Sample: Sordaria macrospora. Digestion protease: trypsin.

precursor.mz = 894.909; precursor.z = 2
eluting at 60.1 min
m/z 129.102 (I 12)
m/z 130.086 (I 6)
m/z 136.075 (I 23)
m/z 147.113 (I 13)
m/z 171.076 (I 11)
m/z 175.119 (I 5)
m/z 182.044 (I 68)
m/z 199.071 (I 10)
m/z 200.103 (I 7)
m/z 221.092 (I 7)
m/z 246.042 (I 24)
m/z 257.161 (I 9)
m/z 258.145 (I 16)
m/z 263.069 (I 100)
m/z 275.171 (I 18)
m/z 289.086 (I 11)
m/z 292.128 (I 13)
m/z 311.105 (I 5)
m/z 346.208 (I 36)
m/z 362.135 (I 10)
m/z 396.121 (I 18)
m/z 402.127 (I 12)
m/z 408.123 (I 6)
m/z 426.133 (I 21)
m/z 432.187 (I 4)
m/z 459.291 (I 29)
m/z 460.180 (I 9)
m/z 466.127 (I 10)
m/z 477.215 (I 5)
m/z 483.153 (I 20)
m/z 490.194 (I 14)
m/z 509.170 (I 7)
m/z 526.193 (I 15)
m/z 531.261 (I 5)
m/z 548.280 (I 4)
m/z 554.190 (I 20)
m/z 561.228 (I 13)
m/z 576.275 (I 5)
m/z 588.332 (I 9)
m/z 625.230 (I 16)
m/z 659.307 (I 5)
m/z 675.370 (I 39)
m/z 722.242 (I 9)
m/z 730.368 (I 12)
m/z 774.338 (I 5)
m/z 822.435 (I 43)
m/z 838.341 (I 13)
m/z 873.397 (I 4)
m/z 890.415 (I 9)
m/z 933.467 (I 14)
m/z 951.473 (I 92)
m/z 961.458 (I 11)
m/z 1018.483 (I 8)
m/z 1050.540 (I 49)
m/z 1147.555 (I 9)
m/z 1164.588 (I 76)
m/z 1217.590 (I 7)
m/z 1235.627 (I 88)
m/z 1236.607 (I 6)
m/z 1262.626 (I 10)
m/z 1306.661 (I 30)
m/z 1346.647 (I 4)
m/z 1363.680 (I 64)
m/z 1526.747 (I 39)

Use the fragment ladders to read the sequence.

Precursor: m/z 894.909; charge: 2+; neutral mass: 1787.803 Da.

The y ladder begins at 19.018 (water plus a proton) and is read from the C-terminus:
y1 147.113: +128.095 = K
y2 275.171: +128.058 = Q
y3 346.208: +71.037 = A
y4 459.291: +113.083 = L/I
y5 588.332: +129.041 = E
y6 675.370: +87.038 = S
y7 822.435: +147.065 = F
y8 951.473: +129.038 = E
y9 1050.540: +99.067 = V
y10 1164.588: +114.048 = N
y11 1235.627: +71.039 = A
y12 1306.661: +71.034 = A
y13 1363.680: +57.019 = G
y14 1526.747: +163.067 = Y
From the last y ion up to MH+: 262.06 = a gap (could be D + M(+15.99), or M + M, in either order)

b ladder from the N-terminus, baseline proton = 1.007:
b2 263.069: +262.062 = a gap (could be D + M(+15.99), or M + M, in either order)
b3 426.133: +163.064 = Y
b4 483.153: +57.020 = G
b5 554.190: +71.037 = A
b6 625.230: +71.040 = A
b8 838.341: +213.111 = a gap (could be G + R, or N + V, in either order)

That gives [gap 262.062]YGAANVEFSELAQK; these steps do not settle the rest. Any L could be I.

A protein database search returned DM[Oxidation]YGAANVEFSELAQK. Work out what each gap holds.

DM[Oxidation] weighs 262.062, for the gap of 262.062.
Total: 1787.804 Da calculated, 1787.803 Da from the precursor.

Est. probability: 0.99
Annotated peaks: y1 +K at 147.11 | y2 +Q at 275.17 | y3 +A at 346.21 | y4 +L at 459.29 | y5 +E at 588.33 | y6 +S at 675.37 | y7 +F at 822.44 | y8 +E at 951.47 | y9 +V at 1050.54 | y10 +N at 1164.59 | y11 +A at 1235.63 | y12 +A at 1306.66 | y13 +G at 1363.68 | y14 +Y at 1526.75 | b2 +DM[Oxidation] at 263.07 | b3 +Y at 426.13 | b4 +G at 483.15 | b5 +A at 554.19 | b6 +A at 625.23 | b8 +NV at 838.34 | y1-H2O at 129.10 | y1-NH3 at 130.09 | y2-H2O at 257.16 | y2-NH3 at 258.15 | y8-H2O at 933.47 | y10-NH3 at 1147.56 | y13-NH3 at 1346.65 | b2-CH4SO at 199.07 | b3-CH4SO at 362.14 | b3-H2O at 408.12 | b5-CH4SO at 490.19 | b6-CH4SO at 561.23 | b7-NH3 at 722.24 | b8-CH4SO at 774.34 | a5 at 526.19 | int AQ at 200.10 | int YG at 221.09 | int YGA at 292.13 | int M[Oxidation]Y at 311.11 | imm. Y at 136.08